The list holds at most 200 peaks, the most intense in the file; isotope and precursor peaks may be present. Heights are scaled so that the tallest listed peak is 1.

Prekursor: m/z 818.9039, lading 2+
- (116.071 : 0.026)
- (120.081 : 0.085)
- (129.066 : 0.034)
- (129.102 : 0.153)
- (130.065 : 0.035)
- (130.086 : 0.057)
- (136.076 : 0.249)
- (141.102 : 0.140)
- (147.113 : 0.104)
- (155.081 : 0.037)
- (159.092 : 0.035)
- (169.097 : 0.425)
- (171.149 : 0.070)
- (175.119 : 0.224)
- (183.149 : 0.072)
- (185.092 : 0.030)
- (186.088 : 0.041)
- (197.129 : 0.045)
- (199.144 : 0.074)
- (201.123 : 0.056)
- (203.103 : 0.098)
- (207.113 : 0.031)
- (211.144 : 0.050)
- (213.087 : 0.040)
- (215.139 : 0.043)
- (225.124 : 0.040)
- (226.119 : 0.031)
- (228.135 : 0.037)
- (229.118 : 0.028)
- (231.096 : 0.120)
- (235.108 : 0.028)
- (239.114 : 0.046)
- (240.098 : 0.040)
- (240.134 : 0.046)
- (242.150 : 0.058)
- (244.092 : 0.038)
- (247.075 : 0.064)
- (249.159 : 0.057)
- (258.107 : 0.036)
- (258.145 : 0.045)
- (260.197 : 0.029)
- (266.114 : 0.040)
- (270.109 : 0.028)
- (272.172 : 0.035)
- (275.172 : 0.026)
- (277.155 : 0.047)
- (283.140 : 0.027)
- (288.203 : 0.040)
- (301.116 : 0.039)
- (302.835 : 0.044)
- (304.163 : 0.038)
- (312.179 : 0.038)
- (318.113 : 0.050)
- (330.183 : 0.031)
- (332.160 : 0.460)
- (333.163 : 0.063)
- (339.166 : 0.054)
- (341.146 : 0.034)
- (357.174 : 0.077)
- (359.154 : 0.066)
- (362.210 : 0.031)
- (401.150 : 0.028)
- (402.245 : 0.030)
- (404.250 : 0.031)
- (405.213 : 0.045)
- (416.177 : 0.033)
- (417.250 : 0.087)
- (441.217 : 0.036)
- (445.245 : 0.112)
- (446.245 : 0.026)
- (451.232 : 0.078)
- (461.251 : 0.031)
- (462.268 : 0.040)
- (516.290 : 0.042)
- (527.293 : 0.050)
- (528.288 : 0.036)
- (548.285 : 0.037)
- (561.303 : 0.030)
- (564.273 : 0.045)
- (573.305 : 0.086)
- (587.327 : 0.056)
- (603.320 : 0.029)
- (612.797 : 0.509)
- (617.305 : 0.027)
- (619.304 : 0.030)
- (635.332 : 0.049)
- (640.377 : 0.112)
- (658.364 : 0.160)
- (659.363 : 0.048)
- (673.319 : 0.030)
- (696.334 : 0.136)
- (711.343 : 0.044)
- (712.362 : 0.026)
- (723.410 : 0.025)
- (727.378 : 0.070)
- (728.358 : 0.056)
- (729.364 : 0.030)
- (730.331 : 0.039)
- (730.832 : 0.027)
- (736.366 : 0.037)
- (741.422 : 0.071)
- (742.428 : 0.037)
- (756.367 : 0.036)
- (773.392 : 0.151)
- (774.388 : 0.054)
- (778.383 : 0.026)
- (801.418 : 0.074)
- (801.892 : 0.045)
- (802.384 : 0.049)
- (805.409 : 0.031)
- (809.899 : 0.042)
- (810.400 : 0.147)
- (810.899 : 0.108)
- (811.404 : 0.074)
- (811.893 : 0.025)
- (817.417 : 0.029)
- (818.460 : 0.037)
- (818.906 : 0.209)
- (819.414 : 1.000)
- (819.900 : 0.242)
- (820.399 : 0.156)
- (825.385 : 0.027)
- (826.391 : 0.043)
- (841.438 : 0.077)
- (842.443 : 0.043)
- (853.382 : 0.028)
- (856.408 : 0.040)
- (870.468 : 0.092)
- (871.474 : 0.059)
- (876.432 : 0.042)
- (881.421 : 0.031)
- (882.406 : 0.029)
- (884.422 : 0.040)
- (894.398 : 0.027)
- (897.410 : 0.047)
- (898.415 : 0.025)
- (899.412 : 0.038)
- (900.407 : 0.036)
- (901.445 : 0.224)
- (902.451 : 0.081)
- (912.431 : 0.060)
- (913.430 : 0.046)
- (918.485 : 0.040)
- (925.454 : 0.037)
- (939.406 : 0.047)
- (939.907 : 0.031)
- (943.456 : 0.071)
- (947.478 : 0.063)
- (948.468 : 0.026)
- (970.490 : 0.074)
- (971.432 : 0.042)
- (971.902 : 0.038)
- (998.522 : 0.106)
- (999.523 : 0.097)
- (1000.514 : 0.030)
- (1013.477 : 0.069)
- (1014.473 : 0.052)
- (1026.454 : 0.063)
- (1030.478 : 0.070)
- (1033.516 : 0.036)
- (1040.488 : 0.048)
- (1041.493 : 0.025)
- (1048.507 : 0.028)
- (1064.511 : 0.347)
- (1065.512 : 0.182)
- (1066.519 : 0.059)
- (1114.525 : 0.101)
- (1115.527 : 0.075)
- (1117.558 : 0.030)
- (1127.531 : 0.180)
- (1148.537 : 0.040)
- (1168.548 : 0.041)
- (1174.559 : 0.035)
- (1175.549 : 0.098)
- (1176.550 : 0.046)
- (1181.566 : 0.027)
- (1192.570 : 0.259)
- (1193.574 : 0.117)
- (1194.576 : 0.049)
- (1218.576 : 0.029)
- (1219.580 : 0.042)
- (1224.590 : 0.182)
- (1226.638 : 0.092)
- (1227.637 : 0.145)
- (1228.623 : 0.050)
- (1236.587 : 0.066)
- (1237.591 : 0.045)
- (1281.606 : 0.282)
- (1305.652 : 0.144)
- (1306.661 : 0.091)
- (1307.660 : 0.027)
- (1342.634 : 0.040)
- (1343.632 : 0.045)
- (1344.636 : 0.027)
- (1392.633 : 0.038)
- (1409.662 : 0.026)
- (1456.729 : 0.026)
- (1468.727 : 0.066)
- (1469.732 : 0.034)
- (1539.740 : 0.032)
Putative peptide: PAYLQYQDAANNLR (prob. 0.99)
Elemental formula: C72H109N21O23 | Theoretical neutral mass: 1635.8005 Da | Explained intensity: 35% | Cleavages seen: 13 of 13 | Source protein: Protein disulfide-isomerase A4 (Pdia4, P08003) | Species: Mus musculus | Neutral mass: 1635.793 Da | Peptide ends: one end was not made by the enzyme | Residues whose order the peaks leave open: none
Assignments: 136.076: imm(Y), 141.102: a2+, 169.097: b2+, 175.119: y1+, 258.107: internal-DAA, 288.203: y2+, 304.163: a3+, 332.160: b3+, 333.163: b3+ isotope, 402.245: y3+, 405.213: internal-YLQ, 417.250: a4+, 445.245: b4+, 446.245: b4+ isotope, 451.232: y8++, 516.290: y4+, 573.305: b5+, 587.327: y5+, 658.364: y6+, 659.363: y6+ isotope, 736.366: b6+, 756.367: y7-NH3+, 773.392: y7+, 809.899: p-H2O++, 810.400: p-NH3++, 810.899: p-NH3++ isotope, 811.404: p-NH3++ 2nd isotope, 818.906: p++, 884.422: y8-NH3+, 901.445: y8+, 902.451: y8+ isotope, 1064.511: y9+, 1065.512: y9+ isotope, 1066.519: y9+ 2nd isotope, 1174.559: y10-H2O+, 1175.549: y10-NH3+, 1176.550: y10-NH3+ isotope, 1192.570: y10+, 1193.574: y10+ isotope, 1194.576: y10+ 2nd isotope, 1305.652: y11+, 1306.661: y11+ isotope, 1307.660: y11+ 2nd isotope, 1468.727: y12+, 1469.732: y12+ isotope, 1539.740: y13+

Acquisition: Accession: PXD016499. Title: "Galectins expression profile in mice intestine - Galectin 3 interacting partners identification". Species of origin: Mus musculus. Recorded for this sample: strain: C57BL/6; material: jejunum enterocytes. The enzyme used for digestion was trypsin. Fragmentation mode: HCD.